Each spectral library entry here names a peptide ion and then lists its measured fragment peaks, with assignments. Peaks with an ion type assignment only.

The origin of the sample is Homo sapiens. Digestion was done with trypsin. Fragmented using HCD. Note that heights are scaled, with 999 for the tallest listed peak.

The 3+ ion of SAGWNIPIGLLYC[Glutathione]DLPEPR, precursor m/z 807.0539
200.140	326	int NI-CO
211.145	322	int IP
216.095	121	b3
228.134	189	int NI
244.109	441	int GW
268.166	445	int PIG
272.172	999	y2
284.198	110	int IGL
301.130	235	int WN
358.152	403	int GWN
374.184	302	a4
381.249	463	int IPIG
402.177	127	b4
494.337	249	int PIGLL
498.270	923	y4
499.194	261	b5-NH3
516.222	216	b5
611.359	677	y5
629.302	256	b6
657.395	90	int PIGLLY
726.380	328	y6
886.919	278	y13-H2O²⁺
895.926	794	y13²⁺
1134.464	294	y7
1297.521	606	y8
1410.602	514	y9
1523.681	102	y10
1580.713	485	y11
1693.794	100	b13
1790.847	345	y13
P(correct): 0.90